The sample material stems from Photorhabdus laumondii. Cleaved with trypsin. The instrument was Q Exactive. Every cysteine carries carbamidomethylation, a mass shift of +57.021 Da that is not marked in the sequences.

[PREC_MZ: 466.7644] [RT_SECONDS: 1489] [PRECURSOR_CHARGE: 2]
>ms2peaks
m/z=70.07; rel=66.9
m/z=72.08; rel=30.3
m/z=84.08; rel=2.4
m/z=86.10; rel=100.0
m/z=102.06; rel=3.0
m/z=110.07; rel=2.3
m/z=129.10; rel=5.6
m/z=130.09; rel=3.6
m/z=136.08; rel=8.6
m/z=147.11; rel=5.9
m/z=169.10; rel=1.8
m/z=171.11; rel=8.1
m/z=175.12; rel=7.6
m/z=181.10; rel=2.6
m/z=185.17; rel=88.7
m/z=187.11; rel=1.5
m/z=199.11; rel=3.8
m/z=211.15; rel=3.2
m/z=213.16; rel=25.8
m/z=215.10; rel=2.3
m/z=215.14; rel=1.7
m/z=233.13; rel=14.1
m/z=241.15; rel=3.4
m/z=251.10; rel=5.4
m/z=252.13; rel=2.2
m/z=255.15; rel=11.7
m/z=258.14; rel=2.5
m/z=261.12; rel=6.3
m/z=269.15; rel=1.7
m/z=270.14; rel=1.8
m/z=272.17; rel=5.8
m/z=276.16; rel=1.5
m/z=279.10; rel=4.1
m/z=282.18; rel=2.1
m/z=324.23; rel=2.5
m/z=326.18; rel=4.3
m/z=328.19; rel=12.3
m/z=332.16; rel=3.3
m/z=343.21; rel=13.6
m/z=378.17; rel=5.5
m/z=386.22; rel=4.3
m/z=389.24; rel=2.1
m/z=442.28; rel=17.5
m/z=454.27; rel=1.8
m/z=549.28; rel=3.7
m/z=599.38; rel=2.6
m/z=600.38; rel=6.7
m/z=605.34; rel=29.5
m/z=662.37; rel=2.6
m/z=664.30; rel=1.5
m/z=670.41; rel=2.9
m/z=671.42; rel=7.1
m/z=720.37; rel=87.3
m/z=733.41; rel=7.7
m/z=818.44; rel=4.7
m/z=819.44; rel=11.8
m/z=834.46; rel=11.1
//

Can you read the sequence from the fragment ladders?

The precursor is at m/z 466.7644, its charge is 2+, and its neutral mass is 931.514 Da.

Reading the y ions from the C-terminus, with water plus a proton (19.018) as the start:
y1 175.12: +156.10 = R
y2 272.17: +97.05 = P
y3 343.21: +71.04 = A
y4 442.28: +99.07 = V
y5 605.34: +163.06 = Y
y6 720.37: +115.03 = D
y7 819.44: +99.07 = V
MH+ exceeds the last y ion by 113.08, corresponding to L/I

b-ion ladder, read starting at the N-terminus, from a single proton (1.007):
b2 213.16: +212.15 = a gap that fits L/I + V (order open)
b3 328.19: +115.03 = D

With a calculated mass of 931.513 Da, LVDYVAPR is the matched peptide. The masses do not tell L from I, so that choice is not read from the ladders.

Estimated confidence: firm
Ions assigned: 70.07 [P immonium] | 72.08 [V immonium] | 86.10 [L/I immonium] | 136.08 [Y immonium] | 169.10 [internal AP] | 171.11 [internal VA] | 175.12 [y1] | 185.17 [a2] | 187.11 [internal VD-CO] | 213.16 [b2] | 215.10 [internal VD] | 251.10 [internal DY-CO] | 255.15 [y2-NH3] | 272.17 [y2] | 279.10 [internal DY] | 326.18 [y3-NH3] | 328.19 [b3] | 343.21 [y3] | 378.17 [internal VDY] | 442.28 [y4] | 605.34 [y5] | 720.37 [y6] | 819.44 [y7]